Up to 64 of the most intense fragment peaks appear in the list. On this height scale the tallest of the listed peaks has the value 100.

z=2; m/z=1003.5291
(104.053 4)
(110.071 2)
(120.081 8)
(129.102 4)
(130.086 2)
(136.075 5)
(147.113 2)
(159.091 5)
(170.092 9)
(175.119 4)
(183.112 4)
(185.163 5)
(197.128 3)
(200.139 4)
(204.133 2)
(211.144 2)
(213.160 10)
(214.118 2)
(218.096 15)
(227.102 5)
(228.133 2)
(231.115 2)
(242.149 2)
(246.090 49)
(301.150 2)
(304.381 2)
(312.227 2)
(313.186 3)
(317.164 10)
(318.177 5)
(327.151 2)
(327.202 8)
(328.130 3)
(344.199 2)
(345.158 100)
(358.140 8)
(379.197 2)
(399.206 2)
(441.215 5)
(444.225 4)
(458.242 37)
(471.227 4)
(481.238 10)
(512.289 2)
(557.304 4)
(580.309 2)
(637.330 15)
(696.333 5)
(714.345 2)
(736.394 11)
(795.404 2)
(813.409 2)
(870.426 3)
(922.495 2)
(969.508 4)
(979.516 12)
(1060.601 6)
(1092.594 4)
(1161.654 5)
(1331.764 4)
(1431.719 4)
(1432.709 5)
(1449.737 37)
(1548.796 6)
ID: NMVIVPEMIGSVVGVYNGK
Confidence: near certain
Mods: none; Error: +3.0 ppm; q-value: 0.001; Protein match: 40S ribosomal protein S15 (PCOR1329_LOCUS34624, A0ABN9T1U1); Protein positions: 82-100; Order not fixed by the main ion series: N1-M2, P6-M8, S11-V12
Peak assignments: 104.053 = imm(M), 129.102 = y1-H2O, 130.086 = y1-NH3, 136.075 = imm(Y), 147.113 = y1, 185.163 = internal VI-CO, 197.128 = internal VP, 204.133 = y2, 213.160 = internal VI, 218.096 = a2, 227.102 = internal PE, 231.115 = internal MV, 246.090 = b2, 301.150 = y3-NH3, 312.227 = internal VIV, 317.164 = a3, 318.177 = y3, 327.151 = b3-H2O, 328.130 = b3-NH3, 344.199 = internal MVI, 345.158 = b3, 358.140 = internal PEM, 441.215 = b4-NH3, 458.242 = b4, 471.227 = internal PEMI, 481.238 = y4, 557.304 = b5, 580.309 = y5, 637.330 = y6, 736.394 = y7, 922.495 = y9, 979.516 = y10, 1092.594 = y11, 1431.719 = y14-H2O, 1432.709 = y14-NH3, 1449.737 = y14, 1548.796 = y15

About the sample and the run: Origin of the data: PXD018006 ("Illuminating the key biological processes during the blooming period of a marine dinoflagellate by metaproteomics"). Taxonomy: Prorocentrum donghaiense. Sample details: material: cells (field phytoplankton); setting: coastal sea, dinoflagellate bloom area; extract: tryptic peptides, high-pH reversed-phase fraction. For digestion, trypsin was used. MS2 spectra: HCD, acquired on Q Exactive HF.